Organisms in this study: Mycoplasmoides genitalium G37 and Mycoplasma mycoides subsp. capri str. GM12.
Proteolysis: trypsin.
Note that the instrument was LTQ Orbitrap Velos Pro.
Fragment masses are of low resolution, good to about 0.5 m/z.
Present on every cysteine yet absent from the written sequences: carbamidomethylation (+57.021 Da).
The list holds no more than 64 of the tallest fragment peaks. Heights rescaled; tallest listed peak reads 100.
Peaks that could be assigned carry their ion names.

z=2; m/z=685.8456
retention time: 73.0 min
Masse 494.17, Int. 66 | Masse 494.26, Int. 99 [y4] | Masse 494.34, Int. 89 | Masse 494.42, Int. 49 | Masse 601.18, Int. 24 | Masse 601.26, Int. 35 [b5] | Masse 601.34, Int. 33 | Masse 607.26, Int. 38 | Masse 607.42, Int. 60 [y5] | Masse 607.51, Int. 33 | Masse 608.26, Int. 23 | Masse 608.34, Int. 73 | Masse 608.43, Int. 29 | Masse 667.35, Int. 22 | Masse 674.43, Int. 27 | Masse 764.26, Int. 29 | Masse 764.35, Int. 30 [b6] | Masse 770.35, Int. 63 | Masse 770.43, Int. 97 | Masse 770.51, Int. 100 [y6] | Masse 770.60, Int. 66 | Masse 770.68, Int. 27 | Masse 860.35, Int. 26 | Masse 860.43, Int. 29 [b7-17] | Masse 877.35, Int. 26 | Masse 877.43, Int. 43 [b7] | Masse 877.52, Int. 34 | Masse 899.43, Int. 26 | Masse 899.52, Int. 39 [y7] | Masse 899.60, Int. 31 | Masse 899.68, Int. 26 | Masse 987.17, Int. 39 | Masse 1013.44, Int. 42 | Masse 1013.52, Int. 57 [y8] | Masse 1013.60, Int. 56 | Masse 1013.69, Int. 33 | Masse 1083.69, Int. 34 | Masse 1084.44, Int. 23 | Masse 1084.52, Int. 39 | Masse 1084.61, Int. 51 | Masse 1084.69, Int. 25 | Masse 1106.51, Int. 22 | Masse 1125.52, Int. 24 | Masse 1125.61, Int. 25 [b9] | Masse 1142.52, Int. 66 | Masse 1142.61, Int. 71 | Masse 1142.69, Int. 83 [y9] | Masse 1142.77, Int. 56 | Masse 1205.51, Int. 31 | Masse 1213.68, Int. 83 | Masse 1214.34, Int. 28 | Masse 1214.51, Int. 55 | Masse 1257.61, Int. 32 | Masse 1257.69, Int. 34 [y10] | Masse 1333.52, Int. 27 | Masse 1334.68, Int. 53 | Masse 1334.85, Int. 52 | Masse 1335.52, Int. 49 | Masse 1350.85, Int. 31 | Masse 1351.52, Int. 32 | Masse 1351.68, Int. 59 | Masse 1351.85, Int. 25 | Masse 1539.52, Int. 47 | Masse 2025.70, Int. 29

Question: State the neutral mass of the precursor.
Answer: From (m/z − 1.00728) × 2 we get 1369.677 Da.

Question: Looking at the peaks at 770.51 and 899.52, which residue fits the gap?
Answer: Delta = 129.01; match: glutamate (E) (residue mass 129.04).

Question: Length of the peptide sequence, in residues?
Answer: 11 residues.

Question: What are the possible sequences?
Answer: IDENEYITFVK
Assignment confidence: 99%